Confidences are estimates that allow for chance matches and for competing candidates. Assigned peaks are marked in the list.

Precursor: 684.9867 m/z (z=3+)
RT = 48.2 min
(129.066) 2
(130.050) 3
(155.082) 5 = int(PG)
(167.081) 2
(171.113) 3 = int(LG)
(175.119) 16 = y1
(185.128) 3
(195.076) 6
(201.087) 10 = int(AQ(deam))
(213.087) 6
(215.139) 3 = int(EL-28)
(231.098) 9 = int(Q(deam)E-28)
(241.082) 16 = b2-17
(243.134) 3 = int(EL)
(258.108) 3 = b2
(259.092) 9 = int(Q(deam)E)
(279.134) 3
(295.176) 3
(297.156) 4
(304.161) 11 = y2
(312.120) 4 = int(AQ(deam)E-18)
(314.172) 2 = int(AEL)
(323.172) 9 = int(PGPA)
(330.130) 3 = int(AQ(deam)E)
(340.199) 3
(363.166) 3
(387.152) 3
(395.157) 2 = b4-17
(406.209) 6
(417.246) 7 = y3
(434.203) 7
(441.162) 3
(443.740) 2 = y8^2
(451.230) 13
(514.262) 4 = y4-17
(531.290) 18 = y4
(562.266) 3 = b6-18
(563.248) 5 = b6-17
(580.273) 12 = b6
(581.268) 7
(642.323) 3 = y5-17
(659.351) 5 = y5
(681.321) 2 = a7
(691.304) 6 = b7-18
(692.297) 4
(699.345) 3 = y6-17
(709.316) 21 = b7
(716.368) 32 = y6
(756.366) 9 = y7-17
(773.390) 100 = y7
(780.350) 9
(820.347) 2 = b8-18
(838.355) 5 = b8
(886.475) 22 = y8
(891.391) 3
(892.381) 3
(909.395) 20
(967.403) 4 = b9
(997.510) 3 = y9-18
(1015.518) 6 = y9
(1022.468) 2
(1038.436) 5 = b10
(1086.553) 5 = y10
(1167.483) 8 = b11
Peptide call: QEPGPAQ(deam)EEAELGGQNLER
Assignment confidence: 75%
Alternative assignments: Q(deam)EPGPAQEEAELGGQNLER - 20%
Same sequence; the site is what is uncertain.
Source protein: Break repair meiotic recombinase recruitment factor 1 (BRME1, Q0VDD7)
Protein positions: 450-468
Taxon: Homo sapiens

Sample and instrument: The sample comes from Homo sapiens. Digest: trypsin. Ion dissociation was performed by HCD.